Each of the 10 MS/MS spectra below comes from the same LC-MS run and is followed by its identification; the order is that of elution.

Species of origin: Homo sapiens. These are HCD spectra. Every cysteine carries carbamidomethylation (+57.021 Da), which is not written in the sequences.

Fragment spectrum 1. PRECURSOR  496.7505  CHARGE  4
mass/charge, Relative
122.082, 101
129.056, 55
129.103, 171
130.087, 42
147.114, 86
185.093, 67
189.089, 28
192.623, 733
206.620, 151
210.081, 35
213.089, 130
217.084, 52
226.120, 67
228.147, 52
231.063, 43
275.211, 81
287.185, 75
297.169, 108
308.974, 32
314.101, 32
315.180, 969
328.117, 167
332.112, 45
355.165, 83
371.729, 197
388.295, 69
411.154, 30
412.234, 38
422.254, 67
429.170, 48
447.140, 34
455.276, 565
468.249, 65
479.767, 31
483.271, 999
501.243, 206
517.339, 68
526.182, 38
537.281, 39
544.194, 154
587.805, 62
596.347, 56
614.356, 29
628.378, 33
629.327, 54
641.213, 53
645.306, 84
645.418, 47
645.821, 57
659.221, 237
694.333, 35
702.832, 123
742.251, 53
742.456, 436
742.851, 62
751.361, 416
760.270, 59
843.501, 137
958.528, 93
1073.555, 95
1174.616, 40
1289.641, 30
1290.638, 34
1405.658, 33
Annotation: {"147.114": "y1 +K", "275.211": "y2 +K", "388.295": "y3 +L", "517.339": "y4 +E", "742.456": "y6 +PQ", "371.729": "y6++", "843.501": "y7 +T", "422.254": "y7++", "958.528": "y8 +D", "479.767": "y8++", "1073.555": "y9 +D", "537.281": "y9++", "587.805": "y10++ +T", "1289.641": "y11 +D", "702.832": "y12++ +D", "751.361": "y13++ +P", "501.243": "y13+++", "228.147": "b2 +RA", "315.180": "b3 +S", "412.234": "b4 +P", "206.620": "b4++", "483.271": "b5 +A", "129.103": "y1-H2O", "130.087": "y1-NH3", "628.378": "y5-NH3", "742.851": "y13-NH3++", "297.169": "b3-H2O", "287.185": "a3", "455.276": "a5", "185.093": "int(SP)", "189.089": "int(DT-CO)", "213.089": "int(PD)", "217.084": "int(DT)", "226.120": "int(PQ)", "231.063": "int(DD)", "314.101": "int(DDT-H2O)", "328.117": "int(PDD)", "332.112": "int(DDT)", "355.165": "int(PQE)", "447.140": "int(DDTD)", "468.249": "int(PQEL)", "544.194": "int(PDDTD)", "596.347": "int(PQELK)", "659.221": "int(PDDTDD)", "1290.638": "y11 isotope"}
Interpretation: RASPAPDDTDDTPQELKK, probability 99%
Molecular formula: C82H134N24O33

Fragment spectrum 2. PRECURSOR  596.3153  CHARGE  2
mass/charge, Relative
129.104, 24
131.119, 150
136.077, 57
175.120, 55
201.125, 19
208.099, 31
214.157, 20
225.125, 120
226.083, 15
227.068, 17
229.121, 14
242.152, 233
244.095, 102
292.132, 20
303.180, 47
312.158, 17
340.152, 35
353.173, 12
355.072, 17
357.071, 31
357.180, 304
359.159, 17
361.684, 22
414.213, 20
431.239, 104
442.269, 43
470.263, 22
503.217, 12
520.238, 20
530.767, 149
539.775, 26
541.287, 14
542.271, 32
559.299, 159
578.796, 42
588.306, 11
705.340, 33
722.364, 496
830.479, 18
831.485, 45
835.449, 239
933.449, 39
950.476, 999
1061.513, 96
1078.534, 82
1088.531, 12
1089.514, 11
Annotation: {"175.120": "y1 +R", "303.180": "y2 +Q", "431.239": "y3 +Q", "559.299": "y4 +Q", "722.364": "y5 +Y", "361.684": "y5++", "835.449": "y6 +I", "950.476": "y7 +D", "1078.534": "y8 +Q", "539.775": "y8++", "242.152": "b2 +IQ", "357.180": "b3 +D", "470.263": "b4 +I", "414.213": "y3-NH3", "541.287": "y4-H2O", "542.271": "y4-NH3", "705.340": "y5-NH3", "353.173": "y5-NH3++", "933.449": "y7-NH3", "1061.513": "y8-NH3", "530.767": "y8-H2O++", "225.125": "b2-NH3", "340.152": "b3-NH3", "214.157": "a2", "442.269": "a4", "201.125": "int(DI-CO)", "229.121": "int(DI)", "244.095": "int(QD)", "292.132": "int(YQ)", "136.077": "imm(Y)"}
Interpretation: IQDIYQQQR, probability 99%
Molecular formula: C51H82N16O17

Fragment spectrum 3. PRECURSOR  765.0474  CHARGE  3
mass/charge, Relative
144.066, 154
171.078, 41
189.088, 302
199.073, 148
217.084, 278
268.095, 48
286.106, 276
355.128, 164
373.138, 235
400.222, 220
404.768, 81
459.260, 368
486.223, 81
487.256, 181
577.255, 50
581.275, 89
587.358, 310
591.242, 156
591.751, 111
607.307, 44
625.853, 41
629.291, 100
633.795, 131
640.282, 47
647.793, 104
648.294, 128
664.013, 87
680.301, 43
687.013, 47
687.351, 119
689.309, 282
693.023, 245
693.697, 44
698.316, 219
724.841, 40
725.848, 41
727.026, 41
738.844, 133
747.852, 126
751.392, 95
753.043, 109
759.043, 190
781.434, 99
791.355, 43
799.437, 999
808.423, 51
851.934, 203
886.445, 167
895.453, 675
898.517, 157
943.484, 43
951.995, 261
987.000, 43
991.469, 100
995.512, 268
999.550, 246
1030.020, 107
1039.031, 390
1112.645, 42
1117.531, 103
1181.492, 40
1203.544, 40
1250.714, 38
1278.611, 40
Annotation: {"459.260": "y5", "587.358": "y6 +K", "799.437": "y8 +PD", "400.222": "y8++", "999.550": "y10 +TV", "1112.645": "y11 +L", "751.392": "y14++ +HDH", "808.423": "y15++ +N", "851.934": "y16++ +S", "895.453": "y17++ +S", "951.995": "y18++ +L", "995.512": "y19++ +S", "664.013": "y19+++", "1039.031": "y20++ +S", "693.023": "y20+++", "217.084": "b2 +DT", "1181.492": "b11", "647.793": "b12++ +L", "698.316": "b13++ +T", "747.852": "b14++ +V", "781.434": "y8-H2O", "886.445": "y17-H2O++", "943.484": "y18-NH3++", "987.000": "y19-NH3++", "1030.020": "y20-H2O++", "199.073": "b2-H2O", "286.106": "b3-H2O", "373.138": "b4-H2O", "486.223": "b5-H2O", "689.309": "b13-H2O++", "738.844": "b14-H2O++", "189.088": "a2", "759.043": "p-H2O+++", "648.294": "b12++ isotope"}
Interpretation: DTSSLSSNHDHLTVPDKPAGSK, probability 99%
Molecular formula: C95H153N29O37

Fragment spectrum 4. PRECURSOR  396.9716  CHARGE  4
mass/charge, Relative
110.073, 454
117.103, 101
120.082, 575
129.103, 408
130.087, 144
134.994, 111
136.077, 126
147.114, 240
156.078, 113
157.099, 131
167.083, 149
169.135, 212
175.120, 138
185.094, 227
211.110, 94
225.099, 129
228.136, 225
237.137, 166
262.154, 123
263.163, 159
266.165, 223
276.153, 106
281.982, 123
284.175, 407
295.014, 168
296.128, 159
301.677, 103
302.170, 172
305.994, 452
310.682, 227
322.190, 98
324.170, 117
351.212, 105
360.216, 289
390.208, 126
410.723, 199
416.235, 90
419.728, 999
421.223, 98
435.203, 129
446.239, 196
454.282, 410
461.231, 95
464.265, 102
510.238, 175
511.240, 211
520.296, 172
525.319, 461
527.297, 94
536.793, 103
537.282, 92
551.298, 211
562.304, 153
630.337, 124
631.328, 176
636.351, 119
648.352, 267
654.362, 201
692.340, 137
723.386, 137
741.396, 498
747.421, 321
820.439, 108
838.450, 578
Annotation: {"147.114": "y1 +K", "284.175": "y2 +H", "454.282": "y4 +GI", "525.319": "y5 +A", "263.163": "y5++", "654.362": "y6 +E", "741.396": "y7 +S", "838.450": "y8 +P", "419.728": "y8++", "228.136": "b2 +VQ", "464.265": "b4 +VH", "551.298": "b5 +S", "276.153": "b5++", "648.352": "b6 +P", "747.421": "b7 +V", "129.103": "y1-H2O", "130.087": "y1-NH3", "266.165": "y2-H2O", "636.351": "y6-H2O", "723.386": "y7-H2O", "820.439": "y8-H2O", "410.723": "y8-H2O++", "211.110": "b2-NH3", "630.337": "b6-H2O", "631.328": "b6-NH3", "157.099": "int(SP-CO)", "167.083": "int(SP-H2O)", "185.094": "int(SP)", "225.099": "int(HS)", "237.137": "int(VH)", "324.170": "int(VHS)", "421.223": "int(VHSP)", "110.073": "imm(H)"}
Interpretation: VQVHSPVPSEAGIHK, probability 99%
Molecular formula: C70H113N21O21

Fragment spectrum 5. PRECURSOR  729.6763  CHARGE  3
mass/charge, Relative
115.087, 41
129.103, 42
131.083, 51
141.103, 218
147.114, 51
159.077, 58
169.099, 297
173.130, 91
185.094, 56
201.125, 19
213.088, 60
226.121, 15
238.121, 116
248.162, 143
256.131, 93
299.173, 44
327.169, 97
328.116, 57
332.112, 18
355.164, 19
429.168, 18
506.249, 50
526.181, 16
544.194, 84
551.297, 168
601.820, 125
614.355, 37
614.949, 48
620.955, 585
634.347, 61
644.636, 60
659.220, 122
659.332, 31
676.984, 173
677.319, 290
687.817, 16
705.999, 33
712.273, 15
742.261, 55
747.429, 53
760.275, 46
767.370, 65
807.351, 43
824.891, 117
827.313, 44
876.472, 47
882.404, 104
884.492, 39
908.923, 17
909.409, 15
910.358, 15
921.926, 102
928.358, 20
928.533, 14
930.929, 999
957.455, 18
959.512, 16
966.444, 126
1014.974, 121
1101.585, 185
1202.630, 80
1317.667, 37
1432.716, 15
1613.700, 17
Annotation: {"1101.585": "y10", "551.297": "y10++", "1202.630": "y11 +T", "601.820": "y11++", "1317.667": "y12 +D", "659.332": "y12++", "767.370": "y14++ +TD", "824.891": "y15++ +D", "882.404": "y16++ +D", "930.929": "y17++ +P", "966.444": "y18++ +A", "644.636": "y18+++", "1014.974": "y19++ +P", "676.984": "y19+++", "705.999": "y20+++ +S", "159.077": "b2 +AS", "256.131": "b3 +P", "327.169": "b4 +A", "921.926": "y17-H2O++", "238.121": "b3-H2O", "131.083": "a2", "299.173": "a4", "141.103": "int(PA-CO)", "169.099": "int(PA)", "185.094": "int(SP)", "213.088": "int(PD)", "328.116": "int(PDD)", "332.112": "int(DDT)", "429.168": "int(PDDT)", "544.194": "int(PDDTD)", "659.220": "int(PDDTDD)", "677.319": "y19+++ isotope"}
Interpretation: ASPAPDDTDDTPQ(deam)ELKKSPSS, probability 90%
Molecular formula: C90H143N23O40

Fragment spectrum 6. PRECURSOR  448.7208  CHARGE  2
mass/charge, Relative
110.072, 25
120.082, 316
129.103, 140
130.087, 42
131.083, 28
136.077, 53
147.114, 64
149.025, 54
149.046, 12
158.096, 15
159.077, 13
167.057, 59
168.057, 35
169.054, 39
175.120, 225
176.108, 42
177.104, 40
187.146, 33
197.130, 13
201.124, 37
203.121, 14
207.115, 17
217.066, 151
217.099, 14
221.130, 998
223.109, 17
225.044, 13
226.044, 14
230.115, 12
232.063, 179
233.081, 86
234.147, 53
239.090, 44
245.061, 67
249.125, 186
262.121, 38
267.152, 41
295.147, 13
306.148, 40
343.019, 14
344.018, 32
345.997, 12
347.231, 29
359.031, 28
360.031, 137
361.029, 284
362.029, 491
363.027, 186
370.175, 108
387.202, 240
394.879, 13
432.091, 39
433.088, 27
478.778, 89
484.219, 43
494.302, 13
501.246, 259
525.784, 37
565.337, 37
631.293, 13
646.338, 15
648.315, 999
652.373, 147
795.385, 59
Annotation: {"175.120": "y1 +R", "387.202": "y3 +PD", "501.246": "y4 +N", "648.315": "y5 +F", "795.385": "y6 +F", "249.125": "b2 +TF", "158.096": "y1-NH3", "370.175": "y3-NH3", "484.219": "y4-NH3", "631.293": "y5-NH3", "221.130": "a2", "262.121": "int(FN)", "267.152": "int(FF-CO)", "295.147": "int(FF)", "120.082": "imm(F)"}
Interpretation: TFFNPDR, probability 99%
Molecular formula: C41H57N11O12

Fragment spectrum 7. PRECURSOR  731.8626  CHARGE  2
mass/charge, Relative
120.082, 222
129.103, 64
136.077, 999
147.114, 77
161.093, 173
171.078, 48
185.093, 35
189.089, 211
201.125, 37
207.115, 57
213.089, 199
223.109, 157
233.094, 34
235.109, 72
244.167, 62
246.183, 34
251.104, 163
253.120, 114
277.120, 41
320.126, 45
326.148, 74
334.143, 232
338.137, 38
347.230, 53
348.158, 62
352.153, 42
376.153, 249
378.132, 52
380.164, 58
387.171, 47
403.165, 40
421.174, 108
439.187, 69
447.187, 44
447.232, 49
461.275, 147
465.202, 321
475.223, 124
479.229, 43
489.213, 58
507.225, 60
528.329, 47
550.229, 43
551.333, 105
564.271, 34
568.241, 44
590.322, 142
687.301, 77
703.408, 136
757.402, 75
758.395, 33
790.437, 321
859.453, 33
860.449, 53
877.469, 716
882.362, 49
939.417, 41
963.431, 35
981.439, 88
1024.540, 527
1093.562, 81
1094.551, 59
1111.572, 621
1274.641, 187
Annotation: {"147.114": "y1 +K", "246.183": "y2 +V", "347.230": "y3 +T", "461.275": "y4 +N", "590.322": "y5 +E", "703.408": "y6 +L", "790.437": "y7 +S", "877.469": "y8 +S", "1024.540": "y9 +F", "1111.572": "y10 +S", "1274.641": "y11 +Y", "189.089": "b2 +TS", "352.153": "b3 +Y", "439.187": "b4 +S", "129.103": "y1-H2O", "859.453": "y8-H2O", "860.449": "y8-NH3", "1093.562": "y10-H2O", "1094.551": "y10-NH3", "171.078": "b2-H2O", "334.143": "b3-H2O", "421.174": "b4-H2O", "568.241": "b5-H2O", "161.093": "a2", "201.125": "int(SL)", "207.115": "int(SF-CO)", "223.109": "int(SY-CO)", "233.094": "int(SY-H2O)", "235.109": "int(SF)", "251.104": "int(SY)", "320.126": "int(SYS-H2O)", "338.137": "int(SYS)", "120.082": "imm(F)", "136.077": "imm(Y)"}
Interpretation: TSYSFSSLENTVK, probability 99%
Molecular formula: C64H99N15O24

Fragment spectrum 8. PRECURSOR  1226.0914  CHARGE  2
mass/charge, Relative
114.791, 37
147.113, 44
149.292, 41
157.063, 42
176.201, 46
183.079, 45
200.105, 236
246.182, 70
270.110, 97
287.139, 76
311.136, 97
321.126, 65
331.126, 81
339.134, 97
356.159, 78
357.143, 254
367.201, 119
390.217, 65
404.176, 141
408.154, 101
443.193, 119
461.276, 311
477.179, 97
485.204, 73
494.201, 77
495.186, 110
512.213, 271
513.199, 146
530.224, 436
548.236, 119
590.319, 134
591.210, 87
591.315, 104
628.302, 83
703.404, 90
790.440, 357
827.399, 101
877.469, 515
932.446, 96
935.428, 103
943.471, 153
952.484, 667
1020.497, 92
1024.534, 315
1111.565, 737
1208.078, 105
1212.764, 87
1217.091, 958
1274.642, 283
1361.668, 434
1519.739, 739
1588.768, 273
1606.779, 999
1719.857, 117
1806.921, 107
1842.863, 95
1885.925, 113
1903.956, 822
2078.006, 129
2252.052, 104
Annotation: {"147.113": "y1 +K", "246.182": "y2 +V", "461.276": "y4 +NT", "590.319": "y5 +E", "703.404": "y6 +L", "790.440": "y7 +S", "877.469": "y8 +S", "1024.534": "y9 +F", "1111.565": "y10 +S", "1274.642": "y11 +Y", "1361.668": "y12 +S", "1519.739": "y14 +GT", "1606.779": "y15 +S", "1719.857": "y16 +L", "1806.921": "y17 +S", "1903.956": "y18 +P", "952.484": "y18++", "2078.006": "y20 +SS", "2252.052": "y22 +SS", "200.105": "b2 +QA", "287.139": "b3 +S", "548.236": "b6 +SSS", "932.446": "b10", "1588.768": "y15-H2O", "1885.925": "y18-H2O", "943.471": "y18-H2O++", "183.079": "b2-NH3", "270.110": "b3-NH3", "356.159": "b4-H2O", "357.143": "b4-NH3", "443.193": "b5-H2O", "530.224": "b6-H2O", "827.399": "b9-H2O", "1217.091": "p-H2O++", "485.204": "int(SYSF)"}
Interpretation: QASSSSPSLSGTSYSFSSLENTVK, probability 99%
Molecular formula: C103H163N27O42

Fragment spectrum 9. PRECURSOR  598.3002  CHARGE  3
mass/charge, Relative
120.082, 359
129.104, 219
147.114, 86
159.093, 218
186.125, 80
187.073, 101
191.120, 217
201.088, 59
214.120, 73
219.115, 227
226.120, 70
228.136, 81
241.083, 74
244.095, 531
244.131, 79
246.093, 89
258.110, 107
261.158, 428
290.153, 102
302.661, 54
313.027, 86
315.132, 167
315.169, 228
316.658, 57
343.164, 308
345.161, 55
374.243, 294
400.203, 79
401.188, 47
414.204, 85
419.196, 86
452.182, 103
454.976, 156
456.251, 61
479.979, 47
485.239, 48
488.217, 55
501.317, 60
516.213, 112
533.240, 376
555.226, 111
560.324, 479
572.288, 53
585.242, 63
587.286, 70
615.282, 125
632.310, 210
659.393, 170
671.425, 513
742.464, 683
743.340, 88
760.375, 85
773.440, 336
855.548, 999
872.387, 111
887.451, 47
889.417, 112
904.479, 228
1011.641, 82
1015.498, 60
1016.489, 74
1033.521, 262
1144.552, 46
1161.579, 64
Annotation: {"147.114": "y1 +K", "261.158": "y2 +N", "374.243": "y3 +L", "560.324": "y4 +W", "659.393": "y5 +V", "773.440": "y6 +N", "904.479": "y7 +M", "1033.521": "y8 +E", "1161.579": "y9 +Q", "219.115": "b2 +FA", "290.153": "b3 +A", "419.196": "b4 +E", "533.240": "b5 +N", "632.310": "b6 +V", "760.375": "b7 +Q", "889.417": "b8 +E", "129.104": "y1-H2O", "244.131": "y2-NH3", "887.451": "y7-NH3", "1016.489": "y8-NH3", "1144.552": "y9-NH3", "572.288": "y9-H2O++", "401.188": "b4-H2O", "516.213": "b5-NH3", "615.282": "b6-NH3", "743.340": "b7-NH3", "872.387": "b8-NH3", "191.120": "a2", "186.125": "int(NV-CO)", "201.088": "int(AE)", "214.120": "int(NV)", "228.136": "int(VQ)", "244.095": "int(EN)", "246.093": "int(MN)", "258.110": "int(QE)", "315.132": "int(AEN)", "343.164": "int(ENV)", "345.161": "int(MNV)", "400.203": "int(NVW)", "414.204": "int(AENV)", "120.082": "imm(F)", "159.093": "imm(W)"}
Interpretation: FAAENVQEMNVWLNK, probability 99%
Molecular formula: C80H121N21O24S

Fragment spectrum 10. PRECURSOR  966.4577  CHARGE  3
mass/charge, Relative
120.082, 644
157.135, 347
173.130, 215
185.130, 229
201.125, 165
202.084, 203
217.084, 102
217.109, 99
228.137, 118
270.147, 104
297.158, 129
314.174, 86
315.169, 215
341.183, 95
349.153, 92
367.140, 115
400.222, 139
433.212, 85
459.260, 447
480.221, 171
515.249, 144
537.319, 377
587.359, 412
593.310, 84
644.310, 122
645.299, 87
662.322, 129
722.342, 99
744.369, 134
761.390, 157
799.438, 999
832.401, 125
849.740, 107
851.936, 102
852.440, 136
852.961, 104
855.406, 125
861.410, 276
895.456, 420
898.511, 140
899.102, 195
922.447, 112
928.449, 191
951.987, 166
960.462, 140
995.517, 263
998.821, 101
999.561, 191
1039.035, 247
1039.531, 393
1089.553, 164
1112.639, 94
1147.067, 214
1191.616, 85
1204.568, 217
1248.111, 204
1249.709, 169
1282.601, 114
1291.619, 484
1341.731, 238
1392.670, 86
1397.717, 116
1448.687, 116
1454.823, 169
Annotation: {"459.260": "y5", "587.359": "y6 +K", "799.438": "y8 +PD", "400.222": "y8++", "898.511": "y9 +V", "999.561": "y10 +T", "1112.639": "y11 +L", "1249.709": "y12 +H", "851.936": "y16++", "895.456": "y17++ +S", "951.987": "y18++ +L", "995.517": "y19++ +S", "1039.035": "y20++ +S", "1089.553": "y21++ +T", "1147.067": "y22++ +D", "1204.568": "y23++ +D", "1248.111": "y24++ +S", "1291.619": "y25++ +S", "861.410": "y25+++", "899.102": "y26+++ +L", "202.084": "b2 +NS", "315.169": "b3 +L", "1282.601": "y25-H2O++", "297.158": "b3-H2O", "960.462": "p-NH3+++", "1448.687": "p++", "173.130": "int(SL-CO)", "201.125": "int(SL)", "217.084": "int(DT)", "341.183": "int(PDK)", "367.140": "int(NHD)", "852.440": "y16++ isotope", "1039.531": "y20++ isotope"}
Interpretation: NSLSSDDTSSLSSNHDHLTVPDKPAGSK as its M+1 isotope, probability 90%
Molecular formula: C118H190N36O49